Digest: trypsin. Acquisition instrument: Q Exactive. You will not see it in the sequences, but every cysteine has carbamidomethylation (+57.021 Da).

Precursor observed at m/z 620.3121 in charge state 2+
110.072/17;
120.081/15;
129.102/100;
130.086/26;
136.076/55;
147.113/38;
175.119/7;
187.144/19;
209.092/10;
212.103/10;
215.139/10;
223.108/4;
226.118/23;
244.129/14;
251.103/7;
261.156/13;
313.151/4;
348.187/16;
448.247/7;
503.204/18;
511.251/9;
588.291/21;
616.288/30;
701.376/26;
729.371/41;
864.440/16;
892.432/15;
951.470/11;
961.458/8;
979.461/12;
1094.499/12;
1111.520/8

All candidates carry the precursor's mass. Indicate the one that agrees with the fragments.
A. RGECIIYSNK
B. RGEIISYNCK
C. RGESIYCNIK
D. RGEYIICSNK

A
Matched b and y fragment ions: 9 for A, 1 for B, 1 for C and 5 for D.

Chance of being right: 99%
Marked peaks:
129.10  y(1)-18
130.09  y(1)-17
136.08  imm Y
147.11  y(1)
223.11  int(YS-28)
244.13  y(2)-17
251.10  int(YS)
261.16  y(2)
348.19  y(3)
503.20  b(4)
511.25  y(4)
588.29  a(5)
616.29  b(5)
701.38  a(6)
729.37  b(6)
864.44  a(7)
892.43  b(7)
951.47  a(8)
961.46  b(8)-18
979.46  b(8)